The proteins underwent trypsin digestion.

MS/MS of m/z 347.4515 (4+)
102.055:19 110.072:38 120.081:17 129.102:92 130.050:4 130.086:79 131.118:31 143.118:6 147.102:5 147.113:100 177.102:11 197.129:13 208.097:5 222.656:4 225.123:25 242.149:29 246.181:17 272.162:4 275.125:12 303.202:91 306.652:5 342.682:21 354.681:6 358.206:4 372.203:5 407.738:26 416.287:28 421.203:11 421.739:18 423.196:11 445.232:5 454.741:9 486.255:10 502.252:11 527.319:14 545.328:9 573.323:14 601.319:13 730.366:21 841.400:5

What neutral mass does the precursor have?
1385.777 Da, the result of (m/z minus 1.00728) times 4.

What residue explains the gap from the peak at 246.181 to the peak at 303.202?
Delta = 57.021; match: glycine (G) (residue mass 57.021).

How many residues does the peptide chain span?
It contains 13 residues.

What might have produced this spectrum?
LQGIHHGVELGVK, 0.99

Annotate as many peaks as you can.
Imm-E: 102.06
Imm-H: 110.07
y1-H2O: 129.10
y1-NH3: 130.09
y1: 147.11
b2-NH3: 225.12
b2: 242.15
y2: 246.18
internal HH: 275.13
y3: 303.20
b7^2: 372.20
y4: 416.29
b8^2: 421.74
internal HGVE: 423.20
internal GIHH: 445.23
b9^2: 486.26
y5-H2O: 527.32
y5: 545.33
y11^2: 573.32

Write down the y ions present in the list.
y1, y2, y3, y4, y5 and y11.

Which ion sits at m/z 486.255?
m/z 486.255 represents b9^2, namely the first 9 residues (LQGIHHGVE), charge 2+.

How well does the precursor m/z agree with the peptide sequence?
That is an error of -0.7 ppm, since the calculated m/z is 347.4518.

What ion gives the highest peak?
For m/z 147.113, the assignment is y1: the last residue (K), charge 1+.